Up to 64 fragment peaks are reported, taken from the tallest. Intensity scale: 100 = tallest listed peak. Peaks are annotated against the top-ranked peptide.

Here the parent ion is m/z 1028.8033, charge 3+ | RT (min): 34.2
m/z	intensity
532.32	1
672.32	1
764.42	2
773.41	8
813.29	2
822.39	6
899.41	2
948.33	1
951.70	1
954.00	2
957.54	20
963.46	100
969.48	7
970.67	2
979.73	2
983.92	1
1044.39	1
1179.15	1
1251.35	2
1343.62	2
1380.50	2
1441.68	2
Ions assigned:
- y9^2+, 764.42
- b6, 899.41
Leading candidate: [TMT6plex]-IGNS[Phospho]AFARYPNGVVVHY[Phospho]FC[Carbamidomethyl]S[Phospho]K[TMT6plex], probability 35% / [TMT6plex]-IGNS[Phospho]AFARY[Phospho]PNGVVVHYFC[Carbamidomethyl]S[Phospho]K[TMT6plex], probability 10%
Neutral mass: 3083.388 Da

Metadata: Biological source: Homo sapiens. Digest: trypsin. Instrument: Orbitrap Fusion Lumos; fragmentation: CID. Expect fragment mass errors of up to 0.5 m/z.